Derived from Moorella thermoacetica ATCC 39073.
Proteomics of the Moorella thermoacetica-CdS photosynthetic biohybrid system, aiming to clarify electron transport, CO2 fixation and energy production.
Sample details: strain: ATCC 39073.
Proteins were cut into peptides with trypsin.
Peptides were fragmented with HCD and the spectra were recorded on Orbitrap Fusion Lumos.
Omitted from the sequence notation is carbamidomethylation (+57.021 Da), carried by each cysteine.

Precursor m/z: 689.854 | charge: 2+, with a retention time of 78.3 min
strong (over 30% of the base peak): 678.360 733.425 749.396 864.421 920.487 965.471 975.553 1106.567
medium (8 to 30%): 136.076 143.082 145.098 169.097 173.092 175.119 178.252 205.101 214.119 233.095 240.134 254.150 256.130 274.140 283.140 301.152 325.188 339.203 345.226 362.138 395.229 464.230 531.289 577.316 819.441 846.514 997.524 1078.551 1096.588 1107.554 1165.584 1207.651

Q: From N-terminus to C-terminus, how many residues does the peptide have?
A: A total of 14 residues.

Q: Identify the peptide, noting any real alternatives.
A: AAASLTDAFGEIGR [secure]

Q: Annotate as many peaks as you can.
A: 965.47 y9; 749.40 y7; 864.42 y8; 678.36 y6; 531.29 y5; 1165.58 y11; 143.08 b2; 1078.55 y10; 175.12 y1; 283.14 b4-H2O; 345.23 y3; 214.12 b3; 301.15 b4